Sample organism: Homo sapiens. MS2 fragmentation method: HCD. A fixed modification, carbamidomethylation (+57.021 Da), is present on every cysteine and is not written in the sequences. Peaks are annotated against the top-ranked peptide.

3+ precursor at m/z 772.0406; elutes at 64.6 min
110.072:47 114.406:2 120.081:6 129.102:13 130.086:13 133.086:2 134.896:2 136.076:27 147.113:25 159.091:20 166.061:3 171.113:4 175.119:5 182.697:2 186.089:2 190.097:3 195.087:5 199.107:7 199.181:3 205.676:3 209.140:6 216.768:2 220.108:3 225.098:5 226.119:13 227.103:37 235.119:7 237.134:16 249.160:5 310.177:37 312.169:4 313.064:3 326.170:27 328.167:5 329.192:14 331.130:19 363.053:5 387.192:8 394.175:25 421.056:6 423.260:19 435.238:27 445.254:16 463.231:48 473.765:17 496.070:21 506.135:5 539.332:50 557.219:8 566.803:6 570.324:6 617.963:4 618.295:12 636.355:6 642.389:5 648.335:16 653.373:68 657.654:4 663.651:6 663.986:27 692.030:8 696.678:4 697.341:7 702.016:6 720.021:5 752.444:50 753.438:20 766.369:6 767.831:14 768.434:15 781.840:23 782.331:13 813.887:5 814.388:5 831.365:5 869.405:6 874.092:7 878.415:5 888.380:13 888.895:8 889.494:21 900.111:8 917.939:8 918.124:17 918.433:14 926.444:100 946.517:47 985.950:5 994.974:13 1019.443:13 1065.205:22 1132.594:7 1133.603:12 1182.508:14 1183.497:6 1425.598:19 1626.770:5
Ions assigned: imm. H (110.072) | imm. Y (136.076) | imm. W (159.091) | int(IG) (171.113) | y(1) (175.119) | int(GH) (195.087) | a(2) (199.107) | int(VH-CO) (209.140) | int(PQ) (226.119) | b(2) (227.103) | int(HP) (235.119) | int(VH) (237.134) | y(3)-NH3 (312.169) | b(3) (326.170) | y(3) (329.192) | a(4) (435.238) | y(8)++ (445.254) | b(4) (463.231) | y(9)++ (473.765) | y(5) (539.332) | int(PQSED) (557.219) | y(10)++ (566.803) | y(6)-NH3 (636.355) | y(11)++ (648.335) | y(6) (653.373) | y(17)+++ (663.651) | y(18)+++ (696.678) | y(12)-NH3++ (697.341) | y(7) (752.444) | precursor-NH3+++ (766.369) | b(13)++ (781.840) | y(14)++ (813.887) | y(14)++ M+1 (814.388) | b(14)++ (831.365) | y(15)-NH3++ (869.405) | y(8) (889.494) | y(16)-NH3++ (917.939) | y(16)-NH3++ M+1 (918.433) | y(16)++ (926.444) | y(9) (946.517) | y(17)++ (994.974) | b(9) (1019.443) | y(10) (1132.594) | b(10) (1182.508) | b(12) (1425.598) | y(14) (1626.770)
Leading candidate: PEVHPQSEDYWGHVNPIGPR - secure, 99%
Molecular formula: C104H148N30O31
Monoisotopic mass: 2313.0927 Da
Error: +3.1 ppm
From protein: UDP-glucuronic acid decarboxylase 1 (UXS1, Q8NBZ7)
Organism: Homo sapiens
Order taken from the database: P1-E2, P5-Q6, S7-D9, P16-I17, G18-P19